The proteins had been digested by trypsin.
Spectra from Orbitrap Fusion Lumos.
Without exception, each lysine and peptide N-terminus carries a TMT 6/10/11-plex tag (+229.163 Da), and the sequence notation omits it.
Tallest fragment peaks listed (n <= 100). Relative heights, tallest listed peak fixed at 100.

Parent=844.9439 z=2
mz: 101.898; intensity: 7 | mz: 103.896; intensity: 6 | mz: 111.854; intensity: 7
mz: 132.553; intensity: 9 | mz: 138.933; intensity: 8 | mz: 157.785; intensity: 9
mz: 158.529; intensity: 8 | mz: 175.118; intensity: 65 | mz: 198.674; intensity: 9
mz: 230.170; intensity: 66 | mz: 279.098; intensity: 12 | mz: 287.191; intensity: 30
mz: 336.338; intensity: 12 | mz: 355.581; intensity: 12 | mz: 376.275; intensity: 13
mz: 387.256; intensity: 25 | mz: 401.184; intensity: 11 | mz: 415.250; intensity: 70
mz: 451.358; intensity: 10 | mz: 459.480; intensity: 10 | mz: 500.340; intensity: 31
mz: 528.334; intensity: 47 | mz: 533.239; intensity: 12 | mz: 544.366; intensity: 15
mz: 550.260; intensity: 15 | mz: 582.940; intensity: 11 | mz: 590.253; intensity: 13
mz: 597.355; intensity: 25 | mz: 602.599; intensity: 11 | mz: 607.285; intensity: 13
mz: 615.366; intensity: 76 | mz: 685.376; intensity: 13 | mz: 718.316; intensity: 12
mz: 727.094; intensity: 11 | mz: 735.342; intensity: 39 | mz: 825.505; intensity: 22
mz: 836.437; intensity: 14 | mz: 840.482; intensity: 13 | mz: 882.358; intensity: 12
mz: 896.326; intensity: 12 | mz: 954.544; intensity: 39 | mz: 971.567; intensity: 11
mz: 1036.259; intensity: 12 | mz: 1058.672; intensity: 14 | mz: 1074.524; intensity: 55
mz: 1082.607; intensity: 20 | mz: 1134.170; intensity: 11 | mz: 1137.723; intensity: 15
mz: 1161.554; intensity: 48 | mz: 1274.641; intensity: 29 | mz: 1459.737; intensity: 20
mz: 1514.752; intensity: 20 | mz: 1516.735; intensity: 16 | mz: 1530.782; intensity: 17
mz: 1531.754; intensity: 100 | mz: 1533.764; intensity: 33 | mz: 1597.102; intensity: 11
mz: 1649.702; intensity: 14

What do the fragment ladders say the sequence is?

Since the precursor at m/z 844.9439 has charge 2+, its neutral mass is 1687.873 Da.

The y-ion series, read from the C-terminus, with a start of 19.018 (water plus a proton):
y1 175.118: +156.100 = R
y 550.260: +375.142 = a gap, not read here
y 607.285: +57.025 = G
y 735.342: +128.057 = Q
y 1074.524: +339.182 = a gap, not read here
y 1161.554: +87.030 = S
y 1274.641: +113.087 = L/I
Step from the last y ion to MH+: 414.24 = a gap that may be A + N, or G + Q, after taking off the terminal +229.16 (this step gives no order)

b series read N-terminus first; origin at a proton (1.007):
b1 287.191: +286.184 = G with the terminal +229.16
b2 415.250: +128.059 = Q
b3 528.334: +113.084 = L/I
b4 615.366: +87.032 = S
b6 825.505: +210.139 = a gap that may be L/I + P (this step gives no order)
b7 954.544: +129.039 = E
b8 1082.607: +128.063 = Q
b 1514.752: +432.145 = a gap, not read here
From the final b ion to the full peptide (MH+, water subtracted): 156.12 = R

Reading, N- to C-terminus: GQLS(210.139 Da)EQG(375.142 Da)R (unresolved stretches are given as masses). L is written for L/I.

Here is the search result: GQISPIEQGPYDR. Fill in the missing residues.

PI weighs 210.137, for the gap of 210.139.
PYD weighs 375.143, for the gap of 375.142.
Total: 1687.873 Da calculated, 1687.873 Da from the precursor.

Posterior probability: 99%
Identified fragments: 175.118 y1 | 230.170 tag ion | 279.098 int YD | 287.191 b1 | 387.256 a2 | 415.250 b2 | 500.340 a3 | 528.334 b3 | 533.239 y4-NH3 | 550.260 y4 | 590.253 y5-NH3 | 597.355 b4-H2O | 607.285 y5 | 615.366 b4 | 718.316 y6-NH3 | 735.342 y6 | 825.505 b6 | 836.437 prec-NH3++ | 954.544 b7 | 1074.524 y9 | 1082.607 b8 | 1161.554 y10 | 1274.641 y11 | 1514.752 b12